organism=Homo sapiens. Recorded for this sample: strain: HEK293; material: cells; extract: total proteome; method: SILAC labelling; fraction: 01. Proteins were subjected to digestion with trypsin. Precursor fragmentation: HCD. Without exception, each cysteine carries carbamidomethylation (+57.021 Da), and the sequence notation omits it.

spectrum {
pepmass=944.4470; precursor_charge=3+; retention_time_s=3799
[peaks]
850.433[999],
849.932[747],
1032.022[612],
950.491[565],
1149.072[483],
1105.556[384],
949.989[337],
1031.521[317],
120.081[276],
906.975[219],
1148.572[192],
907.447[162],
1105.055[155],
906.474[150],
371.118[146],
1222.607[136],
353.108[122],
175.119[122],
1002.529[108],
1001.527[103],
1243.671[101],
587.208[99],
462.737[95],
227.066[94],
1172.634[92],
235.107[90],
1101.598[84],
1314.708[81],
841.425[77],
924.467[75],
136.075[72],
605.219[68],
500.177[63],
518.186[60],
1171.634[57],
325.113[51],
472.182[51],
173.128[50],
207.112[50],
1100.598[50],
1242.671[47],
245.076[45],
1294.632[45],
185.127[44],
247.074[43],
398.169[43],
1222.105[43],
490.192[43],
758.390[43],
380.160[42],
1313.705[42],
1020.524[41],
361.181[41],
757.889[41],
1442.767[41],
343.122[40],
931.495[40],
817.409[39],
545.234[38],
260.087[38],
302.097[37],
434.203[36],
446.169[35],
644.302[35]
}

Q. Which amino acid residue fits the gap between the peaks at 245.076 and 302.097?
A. The step is 57.021; glycine (G) has residue mass 57.021 and matches it.

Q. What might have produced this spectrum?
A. EDGSFSFYSLPSGGYTVIPFYRGER (prob. 0.99)

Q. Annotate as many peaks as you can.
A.
| m/z | ion |
|---|---|
| 850.433 | y15^2 M+1 |
| 849.932 | y15^2 |
| 1032.022 | y18^2 M+1 |
| 950.491 | y17^2 M+1 |
| 1149.072 | y20^2 M+1 |
| 1105.556 | y19^2 M+1 |
| 949.989 | y17^2 |
| 1031.521 | y18^2 |
| 120.081 | imm(F) |
| 906.975 | y16^2 M+1 |
| 1148.572 | y20^2 |
| 907.447 | y7-NH3 |
| 1105.055 | y19^2 |
| 906.474 | y16^2 |
| 371.118 | b4-H2O |
| 175.119 | y1 |
| 462.737 | y7^2 |
| 227.066 | b2-H2O |
| 841.425 | y15-NH3^2 |
| 924.467 | y7 |
| 136.075 | imm(Y) |
| 605.219 | b6-H2O |
| 518.186 | b5-H2O |
| 245.076 | b2 |
| 398.169 | internal SFY |
| 1222.105 | y21^2 |
| 758.390 | y13^2 M+1 |
| 380.160 | internal SFY-H2O |
| 1020.524 | y8-NH3 |
| 361.181 | y3 |
| 757.889 | y13^2 |
| 260.087 | internal DGS |
| 302.097 | b3 |